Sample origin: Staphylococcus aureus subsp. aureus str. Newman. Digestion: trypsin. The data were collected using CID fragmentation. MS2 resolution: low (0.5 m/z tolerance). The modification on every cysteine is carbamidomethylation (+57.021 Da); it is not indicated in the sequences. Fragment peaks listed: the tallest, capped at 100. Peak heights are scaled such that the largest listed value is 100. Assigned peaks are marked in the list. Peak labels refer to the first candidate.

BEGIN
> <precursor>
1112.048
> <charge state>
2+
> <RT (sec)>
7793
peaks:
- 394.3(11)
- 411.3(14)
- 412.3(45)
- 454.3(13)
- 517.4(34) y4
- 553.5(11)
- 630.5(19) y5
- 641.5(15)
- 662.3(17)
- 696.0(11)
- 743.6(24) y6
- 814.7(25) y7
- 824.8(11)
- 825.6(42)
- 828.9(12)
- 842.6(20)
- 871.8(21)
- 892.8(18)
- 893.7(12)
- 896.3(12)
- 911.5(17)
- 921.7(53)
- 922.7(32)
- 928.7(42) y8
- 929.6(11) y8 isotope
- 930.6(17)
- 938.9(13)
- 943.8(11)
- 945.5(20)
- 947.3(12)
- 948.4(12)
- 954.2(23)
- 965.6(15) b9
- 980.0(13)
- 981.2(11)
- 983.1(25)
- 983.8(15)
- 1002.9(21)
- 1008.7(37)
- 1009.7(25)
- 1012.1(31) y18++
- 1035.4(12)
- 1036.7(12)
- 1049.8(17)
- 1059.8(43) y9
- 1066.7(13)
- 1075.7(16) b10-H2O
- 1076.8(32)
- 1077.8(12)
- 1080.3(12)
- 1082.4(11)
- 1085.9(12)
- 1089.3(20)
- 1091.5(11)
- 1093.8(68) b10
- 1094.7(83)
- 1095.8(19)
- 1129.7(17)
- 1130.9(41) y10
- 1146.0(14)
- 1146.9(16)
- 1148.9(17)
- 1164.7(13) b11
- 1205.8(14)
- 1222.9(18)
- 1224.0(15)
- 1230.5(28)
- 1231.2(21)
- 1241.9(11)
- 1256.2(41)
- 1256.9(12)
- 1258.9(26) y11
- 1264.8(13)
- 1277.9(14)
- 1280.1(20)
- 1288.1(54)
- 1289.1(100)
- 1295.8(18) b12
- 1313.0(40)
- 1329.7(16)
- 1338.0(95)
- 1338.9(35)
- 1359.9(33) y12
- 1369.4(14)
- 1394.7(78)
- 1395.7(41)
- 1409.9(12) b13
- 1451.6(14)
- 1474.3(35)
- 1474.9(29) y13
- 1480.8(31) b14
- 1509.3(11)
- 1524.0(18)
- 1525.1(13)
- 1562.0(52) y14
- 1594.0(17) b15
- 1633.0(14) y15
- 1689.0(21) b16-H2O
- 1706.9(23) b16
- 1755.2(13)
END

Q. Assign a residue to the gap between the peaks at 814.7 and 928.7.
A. Between the peaks lies a gap of 114.0, matching asparagine (N), for which the residue mass is 114.0.

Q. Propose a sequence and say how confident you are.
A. VTFENASDTQAMNALINFTK[+8.0142] - secure, 99%